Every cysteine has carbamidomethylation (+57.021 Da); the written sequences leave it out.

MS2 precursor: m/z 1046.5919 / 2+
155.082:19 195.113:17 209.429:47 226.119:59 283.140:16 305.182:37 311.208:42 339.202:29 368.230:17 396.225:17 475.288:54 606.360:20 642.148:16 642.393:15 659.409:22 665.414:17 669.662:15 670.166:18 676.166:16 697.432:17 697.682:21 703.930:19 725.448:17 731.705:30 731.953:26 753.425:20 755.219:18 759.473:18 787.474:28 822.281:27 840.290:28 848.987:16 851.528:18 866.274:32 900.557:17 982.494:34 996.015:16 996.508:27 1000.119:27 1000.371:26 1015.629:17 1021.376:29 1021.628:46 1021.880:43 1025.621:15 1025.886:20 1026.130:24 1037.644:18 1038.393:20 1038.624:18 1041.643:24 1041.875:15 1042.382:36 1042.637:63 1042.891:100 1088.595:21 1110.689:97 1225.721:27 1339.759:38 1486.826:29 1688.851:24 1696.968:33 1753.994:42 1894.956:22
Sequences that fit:
* PGAIGPLFNDPLLQAIGIGTK (prob. 0.99)
Chemical formula: C97H158N24O27; Theoretical neutral mass: 2091.1728 Da; Error: -1.7 ppm; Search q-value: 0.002; Protein match: Slr0689 protein (slr0689, P72961); Location: 200-220; Protein's organism: Synechocystis sp.
Assigned peaks: y3 = 305.182 | y5 = 475.288 | y7 = 659.409 | y8 = 787.474 | y9 = 900.557 | y11 = 1110.689 | y12 = 1225.721 | y13 = 1339.759 | y14 = 1486.826 | y16 = 1696.968 | y16^2 = 848.987 | y17 = 1753.994 | b2 = 155.082 | b3 = 226.119 | b4 = 339.202 | b5 = 396.225 | b7 = 606.360 | b8 = 753.425 | b10 = 982.494 | a4 = 311.208 | a5 = 368.230

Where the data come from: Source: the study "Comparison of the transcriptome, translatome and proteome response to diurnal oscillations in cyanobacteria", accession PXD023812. Derived from Synechocystis sp. PCC 6803 substr. GT-I. Conditions of this sample: strain: PCC 6803 substrain GT-I; material: cells; medium: BG-11; setting: turbidostat photobioreactor, artificial day-night light regime, 7% CO2. The sample was digested using trypsin. MS2 spectra: HCD, acquired on Q Exactive HF.